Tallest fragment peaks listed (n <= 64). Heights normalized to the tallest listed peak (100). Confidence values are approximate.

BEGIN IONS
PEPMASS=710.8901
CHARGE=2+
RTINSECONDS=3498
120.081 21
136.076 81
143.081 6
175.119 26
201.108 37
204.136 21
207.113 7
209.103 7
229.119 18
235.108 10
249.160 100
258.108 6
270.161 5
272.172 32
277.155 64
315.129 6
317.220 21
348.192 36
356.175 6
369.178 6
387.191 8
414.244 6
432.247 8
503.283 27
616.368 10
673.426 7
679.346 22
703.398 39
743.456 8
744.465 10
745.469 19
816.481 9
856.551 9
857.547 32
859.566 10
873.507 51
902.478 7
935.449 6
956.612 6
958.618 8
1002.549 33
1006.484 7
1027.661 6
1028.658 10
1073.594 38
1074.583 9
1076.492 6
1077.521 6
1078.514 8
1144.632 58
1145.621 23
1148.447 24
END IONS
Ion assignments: y2 +GK (204.136), y3 +I (317.220), y4 +D (432.247), y5 +A (503.283), y6 +L (616.368), y7 +S (703.398), y8 +I (816.481), y9 +G (873.507), y10 +E (1002.549), y11 +A (1073.594), y12 +A (1144.632), b2 +IY (277.155), b3 +A (348.192), a2 (249.160), int AA (143.081), int YA-CO (207.113), int DI (229.119), int YA (235.108), int AEG (258.108), int EGIS (387.191), Imm-Y (136.076)
Proposed sequence: IYAAEGISLADIGK
ID confidence: 99%
Elemental formula: C64H105N15O21
Monoisotopic mass: 1419.7609 Da
Matched intensity: 62%
Backbone bonds with an ion: 11 of 13
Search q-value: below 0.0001
Protein: Hypothetical membrane protein (BruAb2_0639, Q577Y4)
Residues: 133-146
Species: Brucella abortus
Precursor neutral mass: 1419.766 Da
Order not shown by the fragments: I1-Y2, G13-K14

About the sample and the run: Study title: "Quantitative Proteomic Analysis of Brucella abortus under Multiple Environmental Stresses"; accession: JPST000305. Source species: Brucella abortus. Sample conditions: strain: 104-M; material: cells. Protease used: trypsin. The instrument used was Q Exactive.